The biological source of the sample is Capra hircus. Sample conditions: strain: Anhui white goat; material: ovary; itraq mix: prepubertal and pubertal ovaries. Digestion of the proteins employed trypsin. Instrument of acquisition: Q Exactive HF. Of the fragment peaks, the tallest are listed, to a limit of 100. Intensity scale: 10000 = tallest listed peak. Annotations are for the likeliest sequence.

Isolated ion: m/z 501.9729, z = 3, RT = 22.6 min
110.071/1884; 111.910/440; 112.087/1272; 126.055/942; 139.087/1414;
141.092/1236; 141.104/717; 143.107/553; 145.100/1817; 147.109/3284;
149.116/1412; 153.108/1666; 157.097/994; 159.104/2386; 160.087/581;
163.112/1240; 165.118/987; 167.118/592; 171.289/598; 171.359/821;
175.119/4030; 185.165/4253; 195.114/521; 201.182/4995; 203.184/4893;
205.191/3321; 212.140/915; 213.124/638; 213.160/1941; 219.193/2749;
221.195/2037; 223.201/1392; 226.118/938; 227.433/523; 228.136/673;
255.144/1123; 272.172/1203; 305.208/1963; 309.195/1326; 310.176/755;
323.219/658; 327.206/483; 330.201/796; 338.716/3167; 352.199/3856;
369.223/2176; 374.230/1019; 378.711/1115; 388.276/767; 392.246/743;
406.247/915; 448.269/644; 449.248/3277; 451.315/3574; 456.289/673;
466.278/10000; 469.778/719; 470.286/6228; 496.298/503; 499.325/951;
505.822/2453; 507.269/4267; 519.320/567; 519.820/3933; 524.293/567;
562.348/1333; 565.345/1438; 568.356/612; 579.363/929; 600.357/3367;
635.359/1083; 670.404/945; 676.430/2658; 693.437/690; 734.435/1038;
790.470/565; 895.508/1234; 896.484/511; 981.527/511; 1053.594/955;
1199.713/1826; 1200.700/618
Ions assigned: 112.087 -> R-NH3 immonium; 175.119 -> y(1); 255.144 -> y(2)-NH3; 272.172 -> y(2); 352.199 -> y(3)-NH3; 369.223 -> y(3); 392.246 -> b(1); 448.269 -> y(4)-H2O; 449.248 -> y(4)-NH3; 466.278 -> y(4); 470.286 -> b(3)++; 496.298 -> precursor-NH3+++; 499.325 -> y(6)++; 507.269 -> b(2); 519.820 -> b(4)++; 565.345 -> y(5); 568.356 -> b(5)++
What it could be:
* (+304.21)-SDK(+304.21)VPPPR	0.99
PTMs: an iTRAQ 8-plex tag on the N-terminus and an iTRAQ 8-plex tag on K3
Elemental formula: C53[13C]14H114N18[15N]2O18
Mass error: -4.1 ppm
Matched intensity: 33%
Cleavages seen: 7 of 7
Source protein: Fibronectin (FN1, A0A8C2PDG4)
Location: 946-953